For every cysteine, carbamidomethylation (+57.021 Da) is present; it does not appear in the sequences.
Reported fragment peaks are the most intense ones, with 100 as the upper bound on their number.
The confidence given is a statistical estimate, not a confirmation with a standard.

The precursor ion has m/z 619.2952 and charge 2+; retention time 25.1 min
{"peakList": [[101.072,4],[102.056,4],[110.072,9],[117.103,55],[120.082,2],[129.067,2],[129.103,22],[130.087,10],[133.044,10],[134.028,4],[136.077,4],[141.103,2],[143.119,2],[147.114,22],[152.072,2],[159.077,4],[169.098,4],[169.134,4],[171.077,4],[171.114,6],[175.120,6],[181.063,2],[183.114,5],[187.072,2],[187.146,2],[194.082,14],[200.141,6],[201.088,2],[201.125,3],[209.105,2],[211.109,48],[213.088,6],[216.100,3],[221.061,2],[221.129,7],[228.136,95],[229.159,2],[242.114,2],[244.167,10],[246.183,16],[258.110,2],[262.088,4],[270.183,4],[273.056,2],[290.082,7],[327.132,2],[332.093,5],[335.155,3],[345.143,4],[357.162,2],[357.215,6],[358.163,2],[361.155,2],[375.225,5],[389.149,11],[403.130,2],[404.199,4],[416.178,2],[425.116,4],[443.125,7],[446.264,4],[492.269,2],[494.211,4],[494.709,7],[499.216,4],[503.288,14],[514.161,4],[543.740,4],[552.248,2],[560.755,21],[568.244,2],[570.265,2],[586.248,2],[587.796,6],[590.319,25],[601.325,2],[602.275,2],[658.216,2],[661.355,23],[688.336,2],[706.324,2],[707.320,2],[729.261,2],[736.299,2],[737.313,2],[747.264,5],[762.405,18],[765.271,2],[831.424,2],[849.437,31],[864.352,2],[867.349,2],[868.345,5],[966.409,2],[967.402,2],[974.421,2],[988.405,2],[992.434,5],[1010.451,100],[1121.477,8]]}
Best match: VQ[Deamidated]CSTASGAEVK
Certainty: highly likely
Close rivals: VQCSTASGAEVK isolated at M+1 (less likely)
Chemical formula: C49H84N14O21S
Precursor mass error: +8.3 ppm
Share of listed intensity explained: 40%
Bonds covered: 9 of 11
Taxon: Homo sapiens
Order taken from the database: V1-C3
Assignments (first sequence): 147.114 y1+, 246.183 y2+, 375.225 y3+, 446.264 y4+, 503.288 y5+, 590.319 y6+, 661.355 y7+, 762.405 y8+, 849.437 y9+, 389.149 b3+, 129.103 y1-H2O+, 130.087 y1-NH3+, 229.159 y2-NH3+, 357.215 y3-H2O+, 831.424 y9-H2O+, 992.434 y10-NH3+, 1121.477 y11-NH3+, 560.755 y11-H2O++, 211.109 b2-H2O+, 201.125 a2+, 361.155 a3+, 216.100 int. ASG, 258.110 int. GAE, 345.143 int. SGAE, 102.056 imm E, 133.044 imm C(cam)

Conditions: Derived from Homo sapiens. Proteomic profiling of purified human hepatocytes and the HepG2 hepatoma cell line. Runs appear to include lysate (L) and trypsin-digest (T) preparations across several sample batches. Experimental condition: method: Q Exactive, LC-MS/MS. The digestion used trypsin. The fragments were produced by HCD.